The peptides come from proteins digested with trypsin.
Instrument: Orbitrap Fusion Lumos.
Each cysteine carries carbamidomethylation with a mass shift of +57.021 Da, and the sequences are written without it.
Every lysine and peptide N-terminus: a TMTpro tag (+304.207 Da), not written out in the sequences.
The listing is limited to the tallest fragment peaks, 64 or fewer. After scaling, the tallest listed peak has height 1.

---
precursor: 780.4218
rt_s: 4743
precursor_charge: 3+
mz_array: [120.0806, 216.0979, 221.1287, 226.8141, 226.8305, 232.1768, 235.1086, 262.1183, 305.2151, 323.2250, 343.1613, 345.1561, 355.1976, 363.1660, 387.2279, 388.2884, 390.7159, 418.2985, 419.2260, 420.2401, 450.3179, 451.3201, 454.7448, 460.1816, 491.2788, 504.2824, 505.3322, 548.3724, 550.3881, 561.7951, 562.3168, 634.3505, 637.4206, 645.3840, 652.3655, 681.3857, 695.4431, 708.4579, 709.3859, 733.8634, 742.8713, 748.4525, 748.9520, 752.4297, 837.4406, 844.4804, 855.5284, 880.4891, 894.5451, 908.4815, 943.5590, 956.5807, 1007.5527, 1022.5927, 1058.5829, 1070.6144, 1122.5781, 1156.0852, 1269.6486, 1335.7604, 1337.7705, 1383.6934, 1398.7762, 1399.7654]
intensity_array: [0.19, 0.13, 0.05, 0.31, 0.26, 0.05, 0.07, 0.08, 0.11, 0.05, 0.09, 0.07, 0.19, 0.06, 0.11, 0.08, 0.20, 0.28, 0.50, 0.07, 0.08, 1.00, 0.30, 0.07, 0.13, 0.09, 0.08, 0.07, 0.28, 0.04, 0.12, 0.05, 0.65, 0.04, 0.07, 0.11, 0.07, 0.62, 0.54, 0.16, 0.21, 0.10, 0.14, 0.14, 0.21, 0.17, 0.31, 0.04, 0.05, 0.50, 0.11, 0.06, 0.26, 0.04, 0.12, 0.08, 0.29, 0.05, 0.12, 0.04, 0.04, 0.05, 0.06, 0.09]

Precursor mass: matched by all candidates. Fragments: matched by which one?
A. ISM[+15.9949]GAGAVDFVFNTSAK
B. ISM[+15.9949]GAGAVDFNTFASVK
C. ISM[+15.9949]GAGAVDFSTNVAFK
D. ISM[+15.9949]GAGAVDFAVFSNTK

ISM[+15.9949]GAGAVDFNTFASVK, choice B. Matched b and y fragment ions: 11 for A, 17 for B, 11 for C and 11 for D.

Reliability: 99%
Fragment annotation:
120.0806  imm F
216.0979  int. NT
262.1183  int. FN
305.2151  cleaved tag
343.1613  int. GAVD
345.1561  int. FNT-H2O
363.1660  int. FNT
418.2985  b1
451.3201  y1
505.3322  b2
550.3881  y2
634.3505  b3-H2O
637.4206  y3
652.3655  b3
708.4579  y4
709.3859  b4
837.4406  b6
844.4804  b7-CH4SO
855.5284  y5
880.4891  a7
908.4815  b7
943.5590  b8-CH4SO
956.5807  y6
1007.5527  b8
1058.5829  b9-CH4SO
1070.6144  y7
1122.5781  b9
1269.6486  b10
1383.6934  b11